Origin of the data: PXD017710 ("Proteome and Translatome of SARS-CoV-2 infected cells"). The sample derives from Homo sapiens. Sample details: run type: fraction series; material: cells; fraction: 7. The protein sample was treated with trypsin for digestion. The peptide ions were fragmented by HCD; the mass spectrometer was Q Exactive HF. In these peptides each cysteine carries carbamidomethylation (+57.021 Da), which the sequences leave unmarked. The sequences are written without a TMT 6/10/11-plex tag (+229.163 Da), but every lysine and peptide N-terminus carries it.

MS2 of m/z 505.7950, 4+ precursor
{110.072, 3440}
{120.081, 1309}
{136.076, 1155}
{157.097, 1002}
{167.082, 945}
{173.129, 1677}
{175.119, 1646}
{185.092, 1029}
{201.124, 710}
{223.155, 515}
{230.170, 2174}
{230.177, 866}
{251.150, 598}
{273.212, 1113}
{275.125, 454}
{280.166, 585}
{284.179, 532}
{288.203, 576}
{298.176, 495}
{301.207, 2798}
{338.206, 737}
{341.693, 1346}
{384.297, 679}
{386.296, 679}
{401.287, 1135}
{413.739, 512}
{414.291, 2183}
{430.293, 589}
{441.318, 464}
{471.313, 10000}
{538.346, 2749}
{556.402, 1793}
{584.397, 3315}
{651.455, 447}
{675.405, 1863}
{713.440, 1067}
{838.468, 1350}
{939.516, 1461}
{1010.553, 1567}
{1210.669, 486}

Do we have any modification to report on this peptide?
No, none.

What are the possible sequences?
#1 AIGIEPSLATYHHIIR (prob. 0.99)

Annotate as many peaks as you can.
b3 (471.31), immonium H (110.07), b4 (584.40), b1 (301.21), y4 (538.35), b2 (414.29), intact tag (230.17), y5 (675.41), a4 (556.40), int SL-CO (173.13), y1 (175.12), y8 (1010.55), y7 (939.52), y6 (838.47), immonium Y (136.08), y3 (401.29), a1 (273.21), b5 (713.44), int PS (185.09), int PS-CO (157.10), int PS-H2O (167.08), y5(2+) (338.21), int SL (201.12), a2 (386.30), int HI (251.15), int PSL-H2O (280.17), y2 (288.20), int HI-CO (223.16), int PSL (298.18), y10 (1210.67), int HH (275.13)

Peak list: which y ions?
y1, y2, y3, y4, y5, y6, y7, y8 and y10.

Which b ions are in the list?
b1, b2, b3, b4 and b5.

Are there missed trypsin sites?
No site was missed.